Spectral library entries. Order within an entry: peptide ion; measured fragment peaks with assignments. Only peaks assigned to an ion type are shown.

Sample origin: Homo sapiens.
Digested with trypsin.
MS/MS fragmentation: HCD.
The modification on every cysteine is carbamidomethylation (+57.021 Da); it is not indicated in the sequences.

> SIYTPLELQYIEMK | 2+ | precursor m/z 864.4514
101.071(0.08) <immonium Q>
102.055(0.09) <immonium E>
129.102(0.17) <y1-H2O>
130.086(0.11) <y1-NH3>
136.076(1.00) <immonium Y>
147.113(0.24) <y1>
173.128(0.98) <a2>
183.149(0.22) <internal PL-CO>
201.123(0.61) <b2>
211.144(0.17) <internal PL>
215.139(0.08) <internal LE-CO>
237.123(0.25) <internal YT-CO>
242.150(0.04) <internal LQ>
243.134(0.13) <internal LE>
247.109(0.07) <internal YT-H2O>
265.118(0.41) <internal YT>
278.153(0.16) <y2>
312.192(0.04) <internal TPL>
340.187(0.21) <internal PLE>
346.177(0.07) <b3-H2O>
364.186(0.32) <b3>
371.192(0.26) <internal ELQ>
389.186(0.12) <y3-H2O>
405.212(0.05) <internal LQY>
407.196(0.13) <y3>
447.225(0.05) <b4-H2O>
453.269(0.08) <internal PLEL>
465.234(0.19) <b4>
520.281(0.08) <y4>
534.254(0.04) <internal ELQY>
581.331(0.13) <internal PLELQ>
632.336(0.39) <y10^2>
682.854(0.07) <y11^2>
683.347(0.24) <y5>
744.394(0.15) <internal PLELQY>
755.386(0.09) <y12-H2O^2>
755.885(0.11) <y12-NH3^2>
794.376(0.06) <y6-NH3>
811.403(0.13) <y6>
855.943(0.04) <p-NH3^2>
856.437(0.05) <p-NH3^2 iso1>
924.485(0.20) <y7>
1053.528(0.24) <y8>
1166.614(0.13) <y9>
1263.665(0.88) <y10>
1364.711(0.17) <y11>
1527.778(0.08) <y12>
1528.772(0.09) <y12 iso1>
Estimated confidence: 99%